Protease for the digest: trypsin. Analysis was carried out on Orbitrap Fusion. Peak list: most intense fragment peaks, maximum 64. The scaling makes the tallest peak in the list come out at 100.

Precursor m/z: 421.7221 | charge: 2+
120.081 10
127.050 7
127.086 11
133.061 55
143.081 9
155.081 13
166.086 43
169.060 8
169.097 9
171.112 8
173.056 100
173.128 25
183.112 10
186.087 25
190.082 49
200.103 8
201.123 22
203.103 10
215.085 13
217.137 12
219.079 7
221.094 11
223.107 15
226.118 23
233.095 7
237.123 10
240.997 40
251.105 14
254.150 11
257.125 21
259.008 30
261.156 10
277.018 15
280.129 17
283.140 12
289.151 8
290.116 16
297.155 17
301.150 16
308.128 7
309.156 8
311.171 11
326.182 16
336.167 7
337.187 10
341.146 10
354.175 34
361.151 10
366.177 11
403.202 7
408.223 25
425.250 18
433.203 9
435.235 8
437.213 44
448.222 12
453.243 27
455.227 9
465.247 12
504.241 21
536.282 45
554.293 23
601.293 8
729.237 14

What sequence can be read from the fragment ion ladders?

Converting the precursor at m/z 421.7221 (2+) to neutral mass gives 841.430 Da.

Beginning at water plus a proton (19.018), read the y ions from the C-terminus:
y1 133.061: +114.043 = N
y2 190.082: +57.021 = G
y3 289.151: +99.069 = V
The last y ion falls 553.29 short of MH+, which corresponds to a stretch of undetermined residues

Start at 1.007 (a proton) and follow the b series from the N-terminus:
b2 155.081: +154.074 = a gap that fits G + P (order open)
b3 226.118: +71.037 = A
b4 283.140: +57.022 = G
b5 354.175: +71.035 = A
b6 453.243: +99.068 = V
b7 554.293: +101.050 = T
What remains between the final b ion and the whole peptide (MH+, less water)? 270.13 = a gap that fits N + R (order open)

Sequence with mass gaps: [154.074 Da]AGAVTVGN.

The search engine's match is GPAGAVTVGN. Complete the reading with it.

Gap 154.074 -> GP (154.074)
Whole peptide: calculated 841.429 Da, measured 841.430.

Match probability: 99%
Fragment ions:
* 127.086 = a2
* 133.061 = y1
* 155.081 = b2
* 173.056 = y2-17
* 190.082 = y2
* 200.103 = AGA internal
* 226.118 = b3
* 283.140 = b4
* 289.151 = y3
* 297.155 = PAGA internal
* 326.182 = a5
* 336.167 = b5-18
* 354.175 = b5
* 425.250 = a6
* 435.235 = b6-18
* 453.243 = b6
* 536.282 = b7-18
* 554.293 = b7